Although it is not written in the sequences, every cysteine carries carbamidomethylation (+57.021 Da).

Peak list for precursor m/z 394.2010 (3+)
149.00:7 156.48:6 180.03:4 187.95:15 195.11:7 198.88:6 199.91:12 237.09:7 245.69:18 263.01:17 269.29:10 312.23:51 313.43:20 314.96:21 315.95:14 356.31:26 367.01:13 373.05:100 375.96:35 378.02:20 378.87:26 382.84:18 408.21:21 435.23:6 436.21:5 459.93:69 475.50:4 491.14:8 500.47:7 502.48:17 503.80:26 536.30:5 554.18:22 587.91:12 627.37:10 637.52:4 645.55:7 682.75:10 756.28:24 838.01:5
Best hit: DM[Oxidation]VHKELHR
Certainty: 99%
Could also be: none
Chemical formula: C49H81N17O15S
Calculated mass: 1179.5819 Da
Backbone bonds with an ion: 5 of 8
Source protein: Protein YIF1A (YIF1A, O95070)
Observed mass: 1179.581 Da
Order not fixed by the main ion series: D1-M2, V3-K5
Annotated peaks:
149.00 7 ?
156.48 6 ?
180.03 4 ?
187.95 15 ?
195.11 7 ?
198.88 6 ?
199.91 12 ?
237.09 7 ?
245.69 18 ?
263.01 17 b2
269.29 10 ?
312.23 51 y2
313.43 20 ?
314.96 21 ?
315.95 14 ?
356.31 26 ?
367.01 13 ?
373.05 100 ?
375.96 35 ?
378.02 20 ?
378.87 26 b6^2
382.84 18 ?
408.21 21 y3-17
435.23 6 b7^2
436.21 5 ?
459.93 69 y7^2
475.50 4 ?
491.14 8 ?
500.47 7 ?
502.48 17 ?
503.80 26 b8^2
536.30 5 y4-18
554.18 22 y4
587.91 12 ?
627.37 10 b5
637.52 4 ?
645.55 7 ?
682.75 10 ?
756.28 24 b6
838.01 5 ?

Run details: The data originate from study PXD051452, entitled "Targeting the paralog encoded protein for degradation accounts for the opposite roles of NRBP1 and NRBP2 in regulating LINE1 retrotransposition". The sample material stems from Homo sapiens. Recorded for this sample: strain: MCF-7; material: cells; extract: immunoprecipitate, in-gel trypsin digest. The proteins were cleaved with trypsin. Fragment m/z values are accurate only to about 0.5.